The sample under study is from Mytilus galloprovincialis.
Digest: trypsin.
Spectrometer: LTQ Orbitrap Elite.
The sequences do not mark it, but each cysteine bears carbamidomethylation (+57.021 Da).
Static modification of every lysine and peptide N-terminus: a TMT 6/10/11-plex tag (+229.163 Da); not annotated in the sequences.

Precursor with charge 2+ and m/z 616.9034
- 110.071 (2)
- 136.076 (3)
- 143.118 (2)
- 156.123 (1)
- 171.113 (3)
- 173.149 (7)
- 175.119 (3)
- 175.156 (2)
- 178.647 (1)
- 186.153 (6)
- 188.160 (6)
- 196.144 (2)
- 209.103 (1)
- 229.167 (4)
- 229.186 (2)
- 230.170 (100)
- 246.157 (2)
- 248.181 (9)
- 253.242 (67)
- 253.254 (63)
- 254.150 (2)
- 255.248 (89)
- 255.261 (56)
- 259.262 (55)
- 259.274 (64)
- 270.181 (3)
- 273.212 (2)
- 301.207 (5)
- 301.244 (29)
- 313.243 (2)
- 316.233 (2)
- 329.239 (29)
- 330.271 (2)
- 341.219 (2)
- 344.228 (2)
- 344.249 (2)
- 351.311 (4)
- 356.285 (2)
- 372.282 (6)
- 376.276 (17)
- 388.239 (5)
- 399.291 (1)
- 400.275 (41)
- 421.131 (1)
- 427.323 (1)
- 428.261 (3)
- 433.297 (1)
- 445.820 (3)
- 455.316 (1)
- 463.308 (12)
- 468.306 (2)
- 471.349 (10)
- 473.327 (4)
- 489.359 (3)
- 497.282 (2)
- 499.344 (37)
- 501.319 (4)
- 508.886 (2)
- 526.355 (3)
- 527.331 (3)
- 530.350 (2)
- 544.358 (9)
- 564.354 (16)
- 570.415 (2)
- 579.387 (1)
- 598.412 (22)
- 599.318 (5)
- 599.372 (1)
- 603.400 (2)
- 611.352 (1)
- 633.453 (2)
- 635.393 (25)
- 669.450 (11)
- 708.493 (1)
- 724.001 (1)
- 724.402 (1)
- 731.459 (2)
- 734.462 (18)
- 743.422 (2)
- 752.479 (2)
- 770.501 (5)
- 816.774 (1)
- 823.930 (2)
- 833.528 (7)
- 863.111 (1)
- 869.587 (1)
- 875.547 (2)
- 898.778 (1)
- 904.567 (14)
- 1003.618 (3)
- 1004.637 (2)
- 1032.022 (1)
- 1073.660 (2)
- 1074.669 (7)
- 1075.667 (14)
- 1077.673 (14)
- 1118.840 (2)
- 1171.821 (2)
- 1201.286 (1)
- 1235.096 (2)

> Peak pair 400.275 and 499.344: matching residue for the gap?
The interval measures 99.069 and matches valine (V), residue mass 99.068.

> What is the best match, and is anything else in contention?
VAVVATSK
Estimated confidence: high

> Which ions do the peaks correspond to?
whole tag 230.170, b2 400.275, b3 499.344, a1 301.244, b1 329.239, y4 635.393, b4 598.412, y5 734.462, y1 376.276, y3 564.354, y7 904.567, y2 463.308, b5 669.450, a3 471.349, y6 833.528, a2 372.282, b6 770.501, AVV internal 270.181, AVVA internal 341.219, a4 570.415

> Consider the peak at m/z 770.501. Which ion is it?
m/z 770.501 is due to b6, that is, the first 6 residues (VAVVAT), charge 1+.

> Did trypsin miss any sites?
It has none.